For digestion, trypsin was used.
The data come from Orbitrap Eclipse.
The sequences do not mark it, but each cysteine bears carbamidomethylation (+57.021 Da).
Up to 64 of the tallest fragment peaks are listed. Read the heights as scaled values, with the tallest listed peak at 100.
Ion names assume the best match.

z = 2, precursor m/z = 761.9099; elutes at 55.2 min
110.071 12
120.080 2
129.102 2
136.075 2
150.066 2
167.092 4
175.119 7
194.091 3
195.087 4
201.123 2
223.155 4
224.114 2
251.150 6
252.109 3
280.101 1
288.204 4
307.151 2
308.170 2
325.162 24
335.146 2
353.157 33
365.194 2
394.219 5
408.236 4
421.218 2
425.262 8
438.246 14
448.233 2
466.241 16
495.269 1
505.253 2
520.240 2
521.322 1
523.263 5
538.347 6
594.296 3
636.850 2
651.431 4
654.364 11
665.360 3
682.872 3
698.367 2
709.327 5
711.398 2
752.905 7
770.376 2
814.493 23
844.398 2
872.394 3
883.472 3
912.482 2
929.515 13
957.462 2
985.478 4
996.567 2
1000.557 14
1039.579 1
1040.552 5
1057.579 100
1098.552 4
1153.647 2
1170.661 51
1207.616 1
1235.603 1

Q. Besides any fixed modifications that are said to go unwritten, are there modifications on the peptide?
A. Modifications to report: none.

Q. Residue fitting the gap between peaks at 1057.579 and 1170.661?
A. The peaks are 113.082 apart, matching leucine or isoleucine (L/I) with residue mass 113.084.

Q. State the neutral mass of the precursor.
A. In daltons, 1521.805, from (m/z − 1.00728) × 2.

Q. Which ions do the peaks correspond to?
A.
- 110.071: Imm-H
- 136.075: Imm-Y
- 167.092: GH-CO internal
- 175.119: y1
- 195.087: GH internal
- 223.155: HL-CO internal
- 251.150: HL internal
- 252.109: GGH internal
- 288.204: y2
- 308.170: GHL internal
- 325.162: a4
- 335.146: b4-H2O
- 353.157: b4
- 365.194: GGHL internal
- 408.236: y3-NH3
- 425.262: y3
- 438.246: a5
- 448.233: b5-H2O
- 466.241: b5
- 495.269: a6
- 505.253: b6-H2O
- 521.322: y4-NH3
- 523.263: b6
- 538.347: y4
- 594.296: b7
- 651.431: y5
- 654.364: y11++
- 682.872: y12++
- 709.327: b8
- 752.905: precursor-H2O++
- 814.493: y6
- 844.398: a9
- 872.394: b9
- 929.515: y7
- 985.478: b10
- 1000.557: y8
- 1039.579: y9-H2O
- 1040.552: y9-NH3
- 1057.579: y9
- 1098.552: b11
- 1153.647: y10-NH3
- 1170.661: y10
- 1207.616: a12
- 1235.603: b12

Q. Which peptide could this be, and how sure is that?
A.
  TGGHLGADYIIHLR	99%

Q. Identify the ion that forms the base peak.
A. Ion y9 is the peak at m/z 1057.579: the last 9 residues (GADYIIHLR), charge 1+.

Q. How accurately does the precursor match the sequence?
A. m/z (calc) = 761.9099; error = 0.0 ppm.